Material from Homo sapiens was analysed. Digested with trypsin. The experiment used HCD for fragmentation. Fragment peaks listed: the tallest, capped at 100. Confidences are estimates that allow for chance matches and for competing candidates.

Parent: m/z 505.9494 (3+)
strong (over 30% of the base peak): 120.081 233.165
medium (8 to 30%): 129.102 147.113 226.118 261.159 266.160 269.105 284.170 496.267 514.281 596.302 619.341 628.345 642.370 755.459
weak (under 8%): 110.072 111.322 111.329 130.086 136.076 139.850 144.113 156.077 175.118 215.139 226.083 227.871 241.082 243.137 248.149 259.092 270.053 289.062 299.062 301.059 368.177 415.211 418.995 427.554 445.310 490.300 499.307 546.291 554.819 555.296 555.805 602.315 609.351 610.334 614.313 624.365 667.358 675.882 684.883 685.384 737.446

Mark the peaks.
110.072	immonium H
120.081	immonium F
129.102	y1-H2O+
130.086	y1-NH3+
147.113	y1+
233.165	a2+
241.082	internal EE-H2O
259.092	internal EE
261.159	b2+
266.160	y2-H2O+
269.105	internal MH
284.170	y2+
368.177	internal VMH
415.211	y3+
496.267	y4-H2O+
499.307	y8++
514.281	y4+
554.819	y9-H2O++
619.341	y10-H2O++
628.345	y10++
642.370	y5+
675.882	y11-H2O++
684.883	y11++
685.384	y11++ isotope
755.459	y6+

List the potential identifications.
FLEENKIKVMHK
ID confidence: confident, 99%
Also possible: none